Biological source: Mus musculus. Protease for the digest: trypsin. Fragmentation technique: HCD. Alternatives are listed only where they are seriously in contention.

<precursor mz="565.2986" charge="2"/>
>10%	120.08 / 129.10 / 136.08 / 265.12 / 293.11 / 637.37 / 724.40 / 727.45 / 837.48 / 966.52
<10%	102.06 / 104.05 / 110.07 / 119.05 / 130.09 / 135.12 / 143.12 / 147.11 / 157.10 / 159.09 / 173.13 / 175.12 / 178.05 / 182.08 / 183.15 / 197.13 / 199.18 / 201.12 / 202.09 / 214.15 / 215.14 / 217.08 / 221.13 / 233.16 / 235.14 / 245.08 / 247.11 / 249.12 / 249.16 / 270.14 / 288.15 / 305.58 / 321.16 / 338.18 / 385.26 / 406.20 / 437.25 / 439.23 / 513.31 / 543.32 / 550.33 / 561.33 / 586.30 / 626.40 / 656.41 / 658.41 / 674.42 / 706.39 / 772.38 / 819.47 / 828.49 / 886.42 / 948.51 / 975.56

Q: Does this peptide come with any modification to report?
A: No, there is none to report.

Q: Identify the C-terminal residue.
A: That is tyrosine (Y).

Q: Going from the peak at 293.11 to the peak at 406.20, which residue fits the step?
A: The gap is 113.09, which matches leucine or isoleucine (L/I), residue mass 113.08.

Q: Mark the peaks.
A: 182.08 = y1 +Y | 338.18 = y2 +R | 437.25 = y3 +V | 550.33 = y4 +L | 637.37 = y5 +S | 724.40 = y6 +S | 837.48 = y7 +I | 966.52 = y8 +E | 293.11 = b2 +YE | 406.20 = b3 +I | 948.51 = b8 | 321.16 = y2-NH3 | 706.39 = y6-H2O | 819.47 = y7-H2O | 265.12 = a2 | 173.13 = int IS-CO | 201.12 = int IS | 270.14 = int ISS-H2O | 288.15 = int ISS | 102.06 = immonium E | 136.08 = immonium Y

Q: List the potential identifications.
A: YEISSLVRY (0.99)

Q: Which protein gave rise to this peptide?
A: Aggrecan core protein (Acan, Q61282), residues 2068 to 2076.

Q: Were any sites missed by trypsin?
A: 1, on the C-terminal side of R8.

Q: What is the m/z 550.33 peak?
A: The peak at m/z 550.33 comes from y4, that is, the last 4 residues (LVRY), charge 1+.